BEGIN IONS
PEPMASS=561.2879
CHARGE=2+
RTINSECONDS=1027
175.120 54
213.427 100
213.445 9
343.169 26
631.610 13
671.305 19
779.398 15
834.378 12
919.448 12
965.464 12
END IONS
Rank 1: RADQAEYLR 99%
PTMs: none | Source protein: 5-methyltetrahydropteroyltriglutamate--homocysteine methyltransferase (metE, P9WK07) | Residues: 617-625 | Taxon: Mycobacterium tuberculosis | Observed mass: 1120.561 Da | Stretches of unproven order: A2-D3, Q4-E6
Interpreted peaks: 175.120 y1+, 343.169 b3+, 671.305 b6+, 779.398 y6+, 834.378 b7+, 965.464 y8+

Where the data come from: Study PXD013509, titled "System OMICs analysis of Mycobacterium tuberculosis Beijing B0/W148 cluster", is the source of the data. Organism of origin: Mycobacterium tuberculosis. Cells grown statically in Middlebrook 7H9 with OADC, bead-beating lysis, SDS/DTT, 1D SDS-PAGE, in-gel trypsin digestion (fractionated or total load), C18 cleanup; nano-LC C18 with Q Exactive HF, data-dependent top-25 HCD. Sample details: material: cells; medium: Middlebrook 7H9 with OADC; extract: whole-cell lysate, in-gel trypsin digest. Enzyme: trypsin.